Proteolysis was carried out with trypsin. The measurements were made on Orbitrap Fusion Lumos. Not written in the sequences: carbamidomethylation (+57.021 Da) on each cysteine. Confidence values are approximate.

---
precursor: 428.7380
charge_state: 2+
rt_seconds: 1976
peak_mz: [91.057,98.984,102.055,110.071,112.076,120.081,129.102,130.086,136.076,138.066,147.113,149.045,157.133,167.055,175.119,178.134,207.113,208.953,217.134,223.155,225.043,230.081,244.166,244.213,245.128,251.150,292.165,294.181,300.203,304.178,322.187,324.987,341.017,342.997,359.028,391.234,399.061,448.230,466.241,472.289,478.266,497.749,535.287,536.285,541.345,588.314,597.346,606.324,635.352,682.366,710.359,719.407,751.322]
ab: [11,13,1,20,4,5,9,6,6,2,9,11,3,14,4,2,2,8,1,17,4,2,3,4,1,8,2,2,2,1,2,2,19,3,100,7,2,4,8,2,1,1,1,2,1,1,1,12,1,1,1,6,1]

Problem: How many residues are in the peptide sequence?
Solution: Residues: 8.

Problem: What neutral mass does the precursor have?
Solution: In daltons, 855.461, from (m/z − 1.00728) × 2.

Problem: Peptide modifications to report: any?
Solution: No, there is none to report.

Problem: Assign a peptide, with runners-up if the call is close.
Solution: HIAGSPFK (prob. 99%)

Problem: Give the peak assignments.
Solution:
imm H: 110.071
imm F: 120.081
y1-H2O: 129.102
y1-NH3: 130.086
y1: 147.113
a2: 223.155
b2: 251.150
y2: 294.181
b3-H2O: 304.178
b3: 322.187
y3: 391.234
b5-H2O: 448.230
b5: 466.241
y4: 478.266
y5: 535.287
y6-H2O: 588.314
y6: 606.324
a7: 682.366
b7: 710.359
y7: 719.407